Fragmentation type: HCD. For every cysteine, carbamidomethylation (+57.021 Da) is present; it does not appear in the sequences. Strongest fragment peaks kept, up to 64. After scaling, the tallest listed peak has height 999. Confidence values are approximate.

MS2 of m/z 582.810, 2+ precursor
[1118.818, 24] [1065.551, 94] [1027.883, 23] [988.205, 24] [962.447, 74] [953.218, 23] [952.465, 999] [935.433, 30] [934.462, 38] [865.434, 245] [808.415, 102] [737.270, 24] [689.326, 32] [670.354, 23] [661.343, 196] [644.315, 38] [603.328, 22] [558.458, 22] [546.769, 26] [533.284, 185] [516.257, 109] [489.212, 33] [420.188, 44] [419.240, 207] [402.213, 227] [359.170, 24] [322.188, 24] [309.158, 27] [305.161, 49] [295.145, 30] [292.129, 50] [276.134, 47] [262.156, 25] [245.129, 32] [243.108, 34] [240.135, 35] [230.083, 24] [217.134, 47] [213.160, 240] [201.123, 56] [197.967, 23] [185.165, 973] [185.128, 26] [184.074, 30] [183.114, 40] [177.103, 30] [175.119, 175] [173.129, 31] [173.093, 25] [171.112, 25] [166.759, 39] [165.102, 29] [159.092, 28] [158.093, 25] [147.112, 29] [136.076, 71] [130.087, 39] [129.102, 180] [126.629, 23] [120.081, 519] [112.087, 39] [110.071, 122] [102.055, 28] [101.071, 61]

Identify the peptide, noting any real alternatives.
- VLSGFQNPFR (99%)

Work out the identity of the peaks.
immonium Q (101.07); immonium R-NH3 (112.09); immonium F (120.08); y1-NH3 (158.09); internal LS-CO (173.13); y1 (175.12); internal LS-H2O (183.11); a2 (185.17); internal LS (201.12); b2 (213.16); internal PF-CO (217.13); internal QN (243.11); internal PF (245.13); internal FQ (276.13); internal SGF (292.13); y2-NH3 (305.16); y2 (322.19); internal NPF (359.17); y3-NH3 (402.21); y3 (419.24); internal SGFQ (420.19); y4-NH3 (516.26); y4 (533.28); y5-NH3 (644.32); y5 (661.34); y6 (808.42); y7 (865.43); y8-H2O (934.46); y8-NH3 (935.43); y8 (952.47); y9 (1065.55)

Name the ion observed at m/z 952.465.
m/z 952.465 is identified as y8, representing the last 8 residues (SGFQNPFR), charge 1+.

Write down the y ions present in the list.
y1, y2, y3, y4, y5, y6, y7, y8 and y9.